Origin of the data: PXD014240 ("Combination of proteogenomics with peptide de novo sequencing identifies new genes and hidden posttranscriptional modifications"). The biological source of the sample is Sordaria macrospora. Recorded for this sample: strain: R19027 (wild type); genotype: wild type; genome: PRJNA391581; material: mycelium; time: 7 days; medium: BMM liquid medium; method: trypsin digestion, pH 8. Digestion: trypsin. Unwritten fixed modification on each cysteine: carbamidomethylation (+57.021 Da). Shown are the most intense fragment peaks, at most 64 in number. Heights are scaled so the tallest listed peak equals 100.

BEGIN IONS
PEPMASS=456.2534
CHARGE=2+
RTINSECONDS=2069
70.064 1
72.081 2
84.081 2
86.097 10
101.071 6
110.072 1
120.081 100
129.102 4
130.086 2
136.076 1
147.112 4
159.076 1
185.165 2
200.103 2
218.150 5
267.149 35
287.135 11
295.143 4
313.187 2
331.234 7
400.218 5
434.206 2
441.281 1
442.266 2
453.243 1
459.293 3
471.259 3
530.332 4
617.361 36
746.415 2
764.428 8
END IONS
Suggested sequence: FFSAQLAK
Confidence: 99%
Close rivals: none found
Mods: none
Calculated mass: 910.4913 Da
Precursor error: +1.1 ppm
Share of listed intensity explained: 96%
Bonds covered: 7 of 7
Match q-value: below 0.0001
Protein: CP-type G domain-containing protein (SMACR_04423, A0A8S8ZPW4)
Position in protein: 249-256
Taxon: Sordaria macrospora
Order not shown by the fragments: none
Peak assignments: 120.081 -> imm F | 617.361 -> y6 | 267.149 -> a2 | 287.135 -> internal SAQ | 86.097 -> imm L/I | 764.428 -> y7 | 331.234 -> y3 | 101.071 -> imm Q | 218.150 -> y2 | 400.218 -> internal SAQL | 295.143 -> b2 | 147.112 -> y1 | 530.332 -> y5 | 129.102 -> y1-H2O | 459.293 -> y4 | 442.266 -> y4-NH3 | 84.081 -> imm K-NH3 | 313.187 -> internal AQL | 746.415 -> y7-H2O | 200.103 -> internal AQ | 130.086 -> y1-NH3 | 434.206 -> internal FSAQ | 441.281 -> y4-H2O | 159.076 -> internal SA